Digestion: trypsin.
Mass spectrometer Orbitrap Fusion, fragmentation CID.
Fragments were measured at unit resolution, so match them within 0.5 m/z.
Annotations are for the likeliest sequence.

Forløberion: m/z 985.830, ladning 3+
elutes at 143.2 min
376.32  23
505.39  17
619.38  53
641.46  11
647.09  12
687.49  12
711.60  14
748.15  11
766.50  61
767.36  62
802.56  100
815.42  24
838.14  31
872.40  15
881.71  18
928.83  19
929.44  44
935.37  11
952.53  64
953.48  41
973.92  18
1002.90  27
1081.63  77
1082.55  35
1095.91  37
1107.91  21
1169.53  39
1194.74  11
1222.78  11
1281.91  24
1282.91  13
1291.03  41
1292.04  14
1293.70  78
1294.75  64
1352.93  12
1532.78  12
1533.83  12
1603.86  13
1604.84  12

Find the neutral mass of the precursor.
The value is 2954.468 Da, the product of (m/z − 1.00728) and 3.

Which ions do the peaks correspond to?
* 802.56 = b14 2+
* 1293.70 = b10
* 1081.63 = y6
* 952.53 = y5
* 1294.75 = b10 iso1
* 767.36 = b13 2+
* 766.50 = y4
* 619.38 = y3
* 953.48 = y5 iso1
* 1291.03 = b22 2+
* 1169.53 = b20 2+
* 1095.91 = b19 2+
* 1082.55 = y6 iso1
* 838.14 = b15 2+
* 1002.90 = b18 2+
* 815.42 = b6
* 1281.91 = b22-H2O 2+ or y8
* 376.32 = y1
* 881.71 = b16 2+
* 505.39 = y2
* 872.40 = b16-H2O 2+
* 1603.86 = b14
* 1604.84 = b14 iso1
* 687.49 = b5
* 1352.93 = y9
* 1532.78 = b13
* 1533.83 = b13 iso1
* 748.15 = y11 2+
* 641.46 = y8 2+
* 1222.78 = b9
* 1194.74 = y7

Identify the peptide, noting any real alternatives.
(+229.16)-GDATLQYEDAPAAAASIEWFNEK(+229.16)
Est. probability: 0.99